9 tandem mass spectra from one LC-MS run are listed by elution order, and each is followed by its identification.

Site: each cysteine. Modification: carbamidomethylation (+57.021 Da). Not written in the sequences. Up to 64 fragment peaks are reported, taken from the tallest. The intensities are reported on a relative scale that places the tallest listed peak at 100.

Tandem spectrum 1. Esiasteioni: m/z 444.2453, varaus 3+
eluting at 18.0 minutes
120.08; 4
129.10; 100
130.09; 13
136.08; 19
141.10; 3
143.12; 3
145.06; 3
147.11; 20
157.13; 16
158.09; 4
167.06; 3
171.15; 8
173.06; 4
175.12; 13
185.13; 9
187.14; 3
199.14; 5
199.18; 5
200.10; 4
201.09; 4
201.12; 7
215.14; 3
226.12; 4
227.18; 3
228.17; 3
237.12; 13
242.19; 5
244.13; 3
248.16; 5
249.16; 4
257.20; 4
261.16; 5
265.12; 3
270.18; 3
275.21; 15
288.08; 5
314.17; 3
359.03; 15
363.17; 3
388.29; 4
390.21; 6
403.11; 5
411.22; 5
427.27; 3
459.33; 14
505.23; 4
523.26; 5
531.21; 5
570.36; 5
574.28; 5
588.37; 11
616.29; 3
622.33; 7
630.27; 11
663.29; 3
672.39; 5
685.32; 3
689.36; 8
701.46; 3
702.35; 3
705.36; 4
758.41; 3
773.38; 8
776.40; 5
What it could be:
#1 VKDGDDLEAIKK [0.99]
Bond coverage: 8 of 11
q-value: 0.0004
Order not shown by the fragments: D3-D6
Assigned peaks:
129.10  y1-18
130.09  y1-17
147.11  y1
228.17  b2
257.20  y2-18
275.21  y2
288.08  int DGD
314.17  int LEA
388.29  y3
403.11  int DGDD
411.22  y11^3+
459.33  y4
570.36  y5-18
588.37  y5
630.27  b6
701.46  y6

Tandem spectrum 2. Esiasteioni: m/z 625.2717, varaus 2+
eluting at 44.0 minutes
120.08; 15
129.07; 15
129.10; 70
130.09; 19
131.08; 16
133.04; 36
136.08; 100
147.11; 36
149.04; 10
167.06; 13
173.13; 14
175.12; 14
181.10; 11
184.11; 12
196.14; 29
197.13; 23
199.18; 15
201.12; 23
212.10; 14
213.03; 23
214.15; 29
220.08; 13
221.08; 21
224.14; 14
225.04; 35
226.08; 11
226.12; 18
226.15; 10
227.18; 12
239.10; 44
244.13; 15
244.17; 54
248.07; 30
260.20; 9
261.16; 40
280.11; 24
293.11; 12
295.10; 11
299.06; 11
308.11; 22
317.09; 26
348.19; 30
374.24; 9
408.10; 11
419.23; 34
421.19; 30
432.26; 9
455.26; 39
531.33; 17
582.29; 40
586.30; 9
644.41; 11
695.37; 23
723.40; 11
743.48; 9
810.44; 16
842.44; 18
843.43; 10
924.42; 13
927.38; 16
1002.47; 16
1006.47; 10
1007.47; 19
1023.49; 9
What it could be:
#1 SCCFLYASNK [0.99]
Bond coverage: 8 of 9
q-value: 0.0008
Order not shown by the fragments: S1-C2
Assigned peaks:
120.08  imm. F
129.10  y1-18
130.09  y1-17
133.04  imm. C(cam)
136.08  imm. Y
147.11  y1
220.08  a2
244.13  y2-17
248.07  b2
261.16  y2
348.19  y3
408.10  b3
419.23  y4
421.19  int CFL
582.29  y5
695.37  y6
842.44  y7
1002.47  y8

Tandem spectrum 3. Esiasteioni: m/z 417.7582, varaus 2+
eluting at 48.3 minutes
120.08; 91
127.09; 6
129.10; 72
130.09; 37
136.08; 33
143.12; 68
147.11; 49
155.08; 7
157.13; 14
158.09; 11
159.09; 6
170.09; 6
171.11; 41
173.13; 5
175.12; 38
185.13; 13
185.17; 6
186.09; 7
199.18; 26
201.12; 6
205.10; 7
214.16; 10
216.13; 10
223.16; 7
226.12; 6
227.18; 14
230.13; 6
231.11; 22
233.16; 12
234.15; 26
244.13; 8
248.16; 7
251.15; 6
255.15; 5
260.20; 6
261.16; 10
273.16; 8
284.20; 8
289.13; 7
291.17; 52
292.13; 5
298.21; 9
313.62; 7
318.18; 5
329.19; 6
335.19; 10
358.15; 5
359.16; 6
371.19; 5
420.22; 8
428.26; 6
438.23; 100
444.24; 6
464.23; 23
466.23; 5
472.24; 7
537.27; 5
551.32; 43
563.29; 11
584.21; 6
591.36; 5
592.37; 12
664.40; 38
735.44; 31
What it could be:
#1 VAIIFGSK [0.99]
Bond coverage: 7 of 7
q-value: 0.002
Order not shown by the fragments: none
Assigned peaks:
120.08  imm. F
129.10  y1-18
130.09  y1-17
143.12  a2
147.11  y1
157.13  int AI-28
171.11  b2
185.13  int AI
199.18  int II-28
205.10  int FG
216.13  y2-18
227.18  int II
233.16  int IF-28
234.15  y2
261.16  int IF
273.16  y3-18
284.20  b3
291.17  y3
292.13  int FGS
298.21  int AII
318.18  int IFG
420.22  y4-18
438.23  y4
551.32  y5
664.40  y6
735.44  y7

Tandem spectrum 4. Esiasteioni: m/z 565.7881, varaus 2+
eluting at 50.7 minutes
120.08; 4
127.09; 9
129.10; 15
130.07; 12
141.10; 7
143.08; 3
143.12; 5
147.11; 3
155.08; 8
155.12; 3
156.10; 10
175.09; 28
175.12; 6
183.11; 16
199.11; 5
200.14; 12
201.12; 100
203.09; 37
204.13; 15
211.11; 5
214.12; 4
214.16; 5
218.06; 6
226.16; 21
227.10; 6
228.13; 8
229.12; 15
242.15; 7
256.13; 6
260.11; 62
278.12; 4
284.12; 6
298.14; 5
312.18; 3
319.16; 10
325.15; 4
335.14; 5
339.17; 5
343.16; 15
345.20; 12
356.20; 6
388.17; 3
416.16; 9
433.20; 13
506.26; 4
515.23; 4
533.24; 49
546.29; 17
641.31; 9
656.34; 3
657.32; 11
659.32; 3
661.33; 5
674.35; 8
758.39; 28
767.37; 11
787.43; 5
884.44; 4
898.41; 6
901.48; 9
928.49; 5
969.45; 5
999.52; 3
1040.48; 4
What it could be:
#1 MAGLPKPTGCV [0.99]
Bond coverage: 8 of 10
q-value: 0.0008
Order not shown by the fragments: P7-T8, C10-V11
Assigned peaks:
175.09  a2
203.09  b2
242.15  int AGL
256.13  int PTG
260.11  b3
278.12  y2
335.14  y3
416.16  int PTGC
515.23  y5-18
533.24  y5
641.31  int PKPTGC
661.33  y6
758.39  y7
928.49  y9
999.52  y10

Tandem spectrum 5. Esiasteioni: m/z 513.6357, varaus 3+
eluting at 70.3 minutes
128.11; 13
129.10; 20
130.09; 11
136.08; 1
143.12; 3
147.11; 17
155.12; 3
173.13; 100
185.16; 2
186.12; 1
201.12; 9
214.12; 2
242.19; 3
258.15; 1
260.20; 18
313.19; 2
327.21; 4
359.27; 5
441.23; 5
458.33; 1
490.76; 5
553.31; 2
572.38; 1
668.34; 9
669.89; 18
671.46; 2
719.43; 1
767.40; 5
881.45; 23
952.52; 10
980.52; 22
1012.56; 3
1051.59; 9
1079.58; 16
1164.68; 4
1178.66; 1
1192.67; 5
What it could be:
#1 TVGIRPEDVNVVLK [0.99]
Bond coverage: 9 of 13
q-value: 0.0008
Order not shown by the fragments: I4-R5, P6-V9
Assigned peaks:
129.10  y1-18
130.09  y1-17
147.11  y1
173.13  a2
186.12  int VN-28
201.12  b2
214.12  int VN
242.19  y2-18
258.15  b3
260.20  y2
313.19  int VNV
327.21  int GIR
359.27  y3
458.33  y4
572.38  y5
669.89  y12^2+
719.43  y13^2+
1012.56  y9

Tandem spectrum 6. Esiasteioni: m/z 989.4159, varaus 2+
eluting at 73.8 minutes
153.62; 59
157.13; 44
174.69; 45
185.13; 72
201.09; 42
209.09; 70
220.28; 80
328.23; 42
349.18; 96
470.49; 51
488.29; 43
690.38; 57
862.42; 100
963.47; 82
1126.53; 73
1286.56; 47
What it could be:
#1 IAEACM[Oxidation]CYTGDILDSSR [0.90]
Bond coverage: 7 of 16
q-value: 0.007
Order not shown by the fragments: I1-A2, E3-M6, G10-D11, I12-D14, S15-R17
Assigned peaks:
157.13  a2
185.13  b2
201.09  int AE
349.18  y3
690.38  y6
862.42  y8
963.47  y9
1126.53  y10
1286.56  y11

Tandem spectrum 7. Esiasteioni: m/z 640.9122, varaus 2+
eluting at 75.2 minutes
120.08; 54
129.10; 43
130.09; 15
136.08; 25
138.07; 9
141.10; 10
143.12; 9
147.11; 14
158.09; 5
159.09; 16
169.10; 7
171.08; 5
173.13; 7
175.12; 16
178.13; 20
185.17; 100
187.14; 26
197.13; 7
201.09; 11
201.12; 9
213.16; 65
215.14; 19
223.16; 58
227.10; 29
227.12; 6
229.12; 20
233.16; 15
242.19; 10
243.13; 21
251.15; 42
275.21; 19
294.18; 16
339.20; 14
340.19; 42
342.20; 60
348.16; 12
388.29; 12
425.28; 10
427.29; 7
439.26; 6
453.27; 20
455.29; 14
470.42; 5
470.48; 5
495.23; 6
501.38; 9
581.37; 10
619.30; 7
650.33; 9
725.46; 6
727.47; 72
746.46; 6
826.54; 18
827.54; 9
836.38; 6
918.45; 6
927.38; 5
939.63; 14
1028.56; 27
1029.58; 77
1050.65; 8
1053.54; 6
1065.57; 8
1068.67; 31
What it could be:
#1 LVELVPEIIKK [0.99]
Bond coverage: 8 of 10
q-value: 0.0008
Order not shown by the fragments: L1-V2, P6-E7
Assigned peaks:
129.10  y1-18
130.09  y1-17
147.11  y1
185.17  a2
213.16  b2
275.21  y2
340.19  int PEI
342.20  b3
388.29  y3
427.29  a4
439.26  int ELVP
453.27  int PEII
455.29  b4
501.38  y4
581.37  int PEIIK
727.47  y6
826.54  y7
939.63  y8
1050.65  y9-18
1068.67  y9

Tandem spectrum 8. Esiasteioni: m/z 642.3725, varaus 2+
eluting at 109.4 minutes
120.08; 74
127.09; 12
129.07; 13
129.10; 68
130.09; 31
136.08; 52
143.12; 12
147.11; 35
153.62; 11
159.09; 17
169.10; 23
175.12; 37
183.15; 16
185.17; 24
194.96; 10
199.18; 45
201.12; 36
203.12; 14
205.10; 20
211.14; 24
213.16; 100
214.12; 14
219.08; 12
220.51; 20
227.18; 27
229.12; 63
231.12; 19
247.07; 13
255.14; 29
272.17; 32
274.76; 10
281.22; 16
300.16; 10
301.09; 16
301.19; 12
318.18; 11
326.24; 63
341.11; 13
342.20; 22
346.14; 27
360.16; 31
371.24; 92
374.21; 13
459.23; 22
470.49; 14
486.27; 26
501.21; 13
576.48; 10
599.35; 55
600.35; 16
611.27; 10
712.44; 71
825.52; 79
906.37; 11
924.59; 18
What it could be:
#1 IDMVLLIDVPR [0.99]
Bond coverage: 9 of 10
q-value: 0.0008
Order not shown by the fragments: I1-D2
Assigned peaks:
175.12  y1
201.12  a2
229.12  b2
255.14  y2-17
272.17  y2
326.24  int VLL
342.20  int LID
346.14  int DMV
360.16  b3
371.24  y3
459.23  b4
486.27  y4
599.35  y5
712.44  y6
825.52  y7
924.59  y8

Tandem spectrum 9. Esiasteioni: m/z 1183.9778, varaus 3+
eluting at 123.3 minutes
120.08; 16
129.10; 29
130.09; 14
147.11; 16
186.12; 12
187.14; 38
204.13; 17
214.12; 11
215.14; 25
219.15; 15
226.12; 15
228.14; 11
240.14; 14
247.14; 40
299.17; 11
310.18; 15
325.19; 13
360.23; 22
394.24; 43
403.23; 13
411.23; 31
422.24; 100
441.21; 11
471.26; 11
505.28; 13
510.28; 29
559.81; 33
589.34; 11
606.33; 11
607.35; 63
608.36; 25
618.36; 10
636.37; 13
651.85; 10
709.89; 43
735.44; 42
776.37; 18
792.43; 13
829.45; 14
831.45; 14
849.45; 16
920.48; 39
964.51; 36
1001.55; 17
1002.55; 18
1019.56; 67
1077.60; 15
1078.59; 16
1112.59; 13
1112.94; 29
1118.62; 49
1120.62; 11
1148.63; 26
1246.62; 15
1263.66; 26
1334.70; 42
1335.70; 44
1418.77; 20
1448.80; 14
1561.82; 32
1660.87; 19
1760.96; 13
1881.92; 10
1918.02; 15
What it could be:
#1 TIPPGGIPSSVGAVVSNVGTVVNIADAINDKPVTYK [0.90]
Bond coverage: 15 of 35
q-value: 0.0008
Order not shown by the fragments: T1-I2, P3-I7, P8-V18, G19-V21, N23-I24, N29-D30, P32-V33
Assigned peaks:
129.10  y1-18
130.09  y1-17
147.11  y1
187.14  a2
215.14  b2
228.14  int GGI
299.17  int NIA
310.18  y2
325.19  int PGGI
411.23  y3
422.24  int PPGGI
471.26  int INDK
505.28  b6-18
589.34  y5-18
607.35  y5
618.36  b7-18
636.37  b7
735.44  y6
964.51  y8
1077.60  y9
1078.59  y9 iso1
1148.63  y10
1246.62  y11-17
1263.66  y11
1334.70  y12
1335.70  y12 iso1
1448.80  y29-18^2+
1561.82  y14
1660.87  y15
1918.02  y18

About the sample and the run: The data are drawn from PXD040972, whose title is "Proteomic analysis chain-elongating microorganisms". The sample: organism: Clostridium kluyveri-dominated enrichment culture; material: cell pellet; medium: mineral medium. Protein cleavage by trypsin. Instrument = Q Exactive; fragmentation = HCD.